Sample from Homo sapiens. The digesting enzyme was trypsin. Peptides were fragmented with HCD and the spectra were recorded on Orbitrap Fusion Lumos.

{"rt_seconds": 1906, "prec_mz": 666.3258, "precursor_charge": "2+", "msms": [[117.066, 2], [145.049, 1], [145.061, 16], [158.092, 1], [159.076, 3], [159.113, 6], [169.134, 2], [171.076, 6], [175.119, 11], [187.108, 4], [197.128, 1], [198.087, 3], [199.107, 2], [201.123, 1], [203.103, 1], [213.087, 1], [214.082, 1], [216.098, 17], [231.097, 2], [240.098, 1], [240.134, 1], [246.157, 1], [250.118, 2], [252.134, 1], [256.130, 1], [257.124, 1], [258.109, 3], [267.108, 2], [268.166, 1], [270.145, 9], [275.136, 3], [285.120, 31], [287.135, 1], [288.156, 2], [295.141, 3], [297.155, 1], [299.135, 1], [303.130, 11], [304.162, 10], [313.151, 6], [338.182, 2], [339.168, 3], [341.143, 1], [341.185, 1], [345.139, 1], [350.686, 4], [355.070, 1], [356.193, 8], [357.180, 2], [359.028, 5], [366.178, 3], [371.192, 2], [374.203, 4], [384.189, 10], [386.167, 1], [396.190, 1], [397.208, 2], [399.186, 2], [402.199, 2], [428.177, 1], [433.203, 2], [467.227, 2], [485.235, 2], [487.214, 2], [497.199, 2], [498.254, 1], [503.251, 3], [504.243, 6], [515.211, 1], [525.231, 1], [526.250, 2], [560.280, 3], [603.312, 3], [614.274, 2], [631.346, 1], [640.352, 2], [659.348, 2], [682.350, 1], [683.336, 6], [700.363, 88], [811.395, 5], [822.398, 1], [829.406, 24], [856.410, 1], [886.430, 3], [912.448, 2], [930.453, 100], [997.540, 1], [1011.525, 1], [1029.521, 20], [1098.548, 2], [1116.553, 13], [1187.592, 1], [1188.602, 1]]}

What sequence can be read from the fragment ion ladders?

Given a precursor m/z of 666.3258 and a charge of 2+, the neutral mass equals 1330.637 Da.

y ions in order from the C-terminus, measured from water plus a proton (19.018):
y1 175.119: +156.101 = R
y2 304.162: +129.043 = E
y3 433.203: +129.041 = E
y4 504.243: +71.040 = A
y5 603.312: +99.069 = V
y6 700.363: +97.051 = P
y7 829.406: +129.043 = E
y8 930.453: +101.047 = T
y9 1029.521: +99.068 = V
y10 1116.553: +87.032 = S
y11 1187.592: +71.039 = A
Last y ion to MH+: 144.05 = possibly G + S (order not shown)

b-ion ladder, read starting at the N-terminus, from a single proton (1.007):
b2 145.061: +144.054 = possibly G + S (order not shown)
b3 216.098: +71.037 = A
b4 303.130: +87.032 = S
b5 402.199: +99.069 = V
b6 503.251: +101.052 = T

The steps fix <gap 144.054>ASVTEPVAEER, where a mass stands for residues that they leave open.

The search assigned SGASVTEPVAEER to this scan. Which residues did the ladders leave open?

144.054 = SG (calculated 144.053)
Calculated mass 1330.636 Da; observed 1330.637 Da.

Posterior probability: 99%
Labelled peaks: 117.066 (a2), 145.061 (b2), 158.092 (y1-NH3), 159.076 (int AS), 159.113 (int SV-CO), 169.134 (int PV-CO), 175.119 (y1), 187.108 (int SV), 197.128 (int PV), 198.087 (b3-H2O), 201.123 (int VT), 203.103 (int TE-CO), 213.087 (int TE-H2O), 216.098 (b3), 231.097 (int TE), 268.166 (int PVA), 270.145 (int SVT-H2O), 275.136 (a4), 285.120 (b4-H2O), 287.135 (y2-NH3), 288.156 (int SVT), 303.130 (b4), 304.162 (y2), 350.686 (y6^2+), 374.203 (a5), 384.189 (b5-H2O), 397.208 (int EPVA), 402.199 (b5), 433.203 (y3), 485.235 (b6-H2O), 487.214 (y4-NH3), 503.251 (b6), 504.243 (y4), 526.250 (int PVAEE), 603.312 (y5), 614.274 (b7-H2O), 682.350 (y6-H2O), 683.336 (y6-NH3), 700.363 (y6), 811.395 (y7-H2O), 829.406 (y7), 912.448 (y8-H2O), 930.453 (y8), 1029.521 (y9), 1098.548 (y10-H2O), 1116.553 (y10), 1187.592 (y11), 1188.602 (y11 iso1)